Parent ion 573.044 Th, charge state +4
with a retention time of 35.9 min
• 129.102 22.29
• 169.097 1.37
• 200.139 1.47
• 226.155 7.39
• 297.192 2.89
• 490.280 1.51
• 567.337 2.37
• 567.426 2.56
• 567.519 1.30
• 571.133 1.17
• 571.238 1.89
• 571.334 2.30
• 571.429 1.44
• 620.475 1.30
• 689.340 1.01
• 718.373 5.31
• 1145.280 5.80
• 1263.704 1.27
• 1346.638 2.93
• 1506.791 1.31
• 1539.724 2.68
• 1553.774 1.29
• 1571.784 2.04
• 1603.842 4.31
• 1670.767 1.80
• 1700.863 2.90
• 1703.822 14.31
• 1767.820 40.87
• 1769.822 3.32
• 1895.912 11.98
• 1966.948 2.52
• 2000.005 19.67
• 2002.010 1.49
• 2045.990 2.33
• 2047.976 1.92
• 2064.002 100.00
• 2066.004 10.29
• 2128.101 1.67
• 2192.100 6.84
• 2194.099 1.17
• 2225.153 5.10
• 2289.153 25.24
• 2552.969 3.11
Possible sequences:
  PKPAKPMSQMRM(+15.99)ATPMLMRA 0.45
  PKPAKPMSQM(+15.99)RMATPMLMRA 0.40
  PKPAKPM(+15.99)SQMRMATPMLMRA 0.05
The fragments leave the site open.
Marked peaks, taking the likeliest candidate: 2064.002 [y18+], 1767.820 [y15+], 2289.153 [parent+], 2000.005 [y18-CH4SO+], 1703.822 [y15-CH4SO+], 1895.912 [y16+], 226.155 [b2+], 2192.100 [y19+], 718.373 [y6+], 297.192 [int. KPA], 1539.724 [y13+], 1966.948 [y17+], 2045.990 [y18-H2O+], 1571.784 [b14+], 1670.767 [y14+], 2128.101 [y19-CH4SO+], 490.280 [y4+], 200.139 [int. AK], 169.097 [int. PA], 1553.774 [b14-H2O+]

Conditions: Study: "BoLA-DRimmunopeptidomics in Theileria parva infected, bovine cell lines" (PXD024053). Sampled organism(s): Bos taurus. Digestion: none; peptides measured without protease treatment.